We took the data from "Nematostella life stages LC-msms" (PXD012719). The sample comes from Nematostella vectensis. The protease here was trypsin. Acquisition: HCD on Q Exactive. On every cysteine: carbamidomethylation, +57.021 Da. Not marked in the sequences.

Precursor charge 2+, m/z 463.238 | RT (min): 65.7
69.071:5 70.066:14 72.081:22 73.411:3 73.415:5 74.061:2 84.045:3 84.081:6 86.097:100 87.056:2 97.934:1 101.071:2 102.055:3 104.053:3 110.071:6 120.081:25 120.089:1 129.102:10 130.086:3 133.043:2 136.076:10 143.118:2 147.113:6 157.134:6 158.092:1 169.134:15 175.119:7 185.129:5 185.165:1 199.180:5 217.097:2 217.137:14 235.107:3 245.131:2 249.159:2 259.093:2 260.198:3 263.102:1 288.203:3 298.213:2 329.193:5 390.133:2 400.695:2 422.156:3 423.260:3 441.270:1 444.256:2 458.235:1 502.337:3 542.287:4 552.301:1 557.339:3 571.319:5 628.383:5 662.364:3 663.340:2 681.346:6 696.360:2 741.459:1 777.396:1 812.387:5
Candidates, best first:
  IMEEYLK, probability 99%
Chemical formula: C42H68N8O13S; Explained intensity: 50%; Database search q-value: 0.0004; Protein: JmjC domain-containing protein (NEMVEDRAFT_v1g244906, A7SFI3); Observed mass: 924.461 Da; Order taken from the database: none
Peak identities:
69.071 5 none
70.066 14 none
72.081 22 none
73.411 3 none
73.415 5 none
74.061 2 none
84.045 3 Imm-E-H2O
84.081 6 Imm-K-NH3
86.097 100 Imm-L/I
87.056 2 none
97.934 1 none
101.071 2 none
102.055 3 Imm-E
104.053 3 Imm-M
110.071 6 none
120.081 25 none
120.089 1 none
129.102 10 y1-H2O
130.086 3 y1-NH3
133.043 2 none
136.076 10 Imm-Y
143.118 2 none
147.113 6 y1
157.134 6 none
158.092 1 none
169.134 15 none
175.119 7 none
185.129 5 none
185.165 1 none
199.180 5 none
217.097 2 none
217.137 14 a2
235.107 3 none
245.131 2 b2
249.159 2 none
259.093 2 internal EE
260.198 3 y2
263.102 1 none
288.203 3 none
298.213 2 none
329.193 5 none
390.133 2 internal MEE
400.695 2 none
422.156 3 internal EEY
423.260 3 y3
441.270 1 none
444.256 2 none
458.235 1 none
502.337 3 none
542.287 4 none
552.301 1 y4
557.339 3 none
571.319 5 none
628.383 5 none
662.364 3 none
663.340 2 y5-H2O
681.346 6 y5
696.360 2 none
741.459 1 none
777.396 1 none
812.387 5 y6